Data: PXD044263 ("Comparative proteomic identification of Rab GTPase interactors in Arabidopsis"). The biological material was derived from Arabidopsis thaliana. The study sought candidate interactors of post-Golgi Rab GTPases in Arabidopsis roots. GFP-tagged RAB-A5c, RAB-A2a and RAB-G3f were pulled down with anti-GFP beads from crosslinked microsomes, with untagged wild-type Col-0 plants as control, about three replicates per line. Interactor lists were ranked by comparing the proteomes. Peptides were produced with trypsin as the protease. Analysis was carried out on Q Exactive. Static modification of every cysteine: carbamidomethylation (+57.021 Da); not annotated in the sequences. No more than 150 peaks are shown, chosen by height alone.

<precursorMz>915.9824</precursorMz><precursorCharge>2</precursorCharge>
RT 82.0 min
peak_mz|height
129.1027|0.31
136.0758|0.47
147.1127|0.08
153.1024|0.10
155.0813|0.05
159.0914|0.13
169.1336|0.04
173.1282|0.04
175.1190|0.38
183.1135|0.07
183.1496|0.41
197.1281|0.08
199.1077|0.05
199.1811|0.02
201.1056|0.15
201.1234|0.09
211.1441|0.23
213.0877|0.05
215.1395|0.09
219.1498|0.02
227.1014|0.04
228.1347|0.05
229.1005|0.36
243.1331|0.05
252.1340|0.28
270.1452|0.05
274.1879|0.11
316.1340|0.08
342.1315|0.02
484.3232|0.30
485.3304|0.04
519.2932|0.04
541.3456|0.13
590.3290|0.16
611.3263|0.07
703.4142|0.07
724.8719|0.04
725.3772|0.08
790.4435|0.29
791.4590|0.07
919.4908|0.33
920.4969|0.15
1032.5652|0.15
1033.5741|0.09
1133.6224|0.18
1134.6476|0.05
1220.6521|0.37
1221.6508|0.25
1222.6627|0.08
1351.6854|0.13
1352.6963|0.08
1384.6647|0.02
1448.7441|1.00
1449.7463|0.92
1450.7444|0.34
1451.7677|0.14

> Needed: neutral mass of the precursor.
Applying (m/z − 1.00728) × 2 yields 1829.950 Da.

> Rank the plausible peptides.
ATPLPMSTLESLASSAVR
Confidence in the match: near certain

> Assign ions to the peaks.
1448.7441 y14, 1449.7463 y14+i, 183.1496 internal PL-28, 175.1190 y1, 1220.6521 y12, 229.1005 internal PM, 1450.7444 y14+2i, 919.4908 y9, 790.4435 y8, 252.1340 b3-18, 1221.6508 y12+i, 211.1441 internal PL, 1133.6224 y11, 590.3290 y6, 920.4969 y9+i, 1032.5652 y10, 201.1056 internal PM-28, 1351.6854 y13, 274.1879 y2, 201.1234 internal SL, 215.1395 internal TL, 1033.5741 y10+i, 316.1340 internal PMS, 1352.6963 y13+i, 197.1281 internal TL-18, 725.3772 y14(2+)+i, 1222.6627 y12+2i, 611.3263 b6, 703.4142 y7, 183.1135 internal SL-18, 155.0813 b2-18, 270.1452 b3, 243.1331 internal LE, 199.1077 internal TP, 519.2932 y5, 724.8719 y14(2+), 173.1282 internal SL-28

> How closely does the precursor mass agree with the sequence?
Compared with the calculated m/z (915.9851), the error amounts to -3.0 ppm.

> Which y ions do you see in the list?
y1, y2, y5, y6, y7, y8, y9, y10, y11, y12, y13 and y14.

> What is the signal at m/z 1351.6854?
m/z 1351.6854 is due to y13, that is, the last 13 residues (MSTLESLASSAVR), charge 1+.

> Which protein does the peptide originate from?
Pyruvate kinase (At5g63680, Q0WN17), residues 371 to 388 (other genes whose proteins hold it: 1).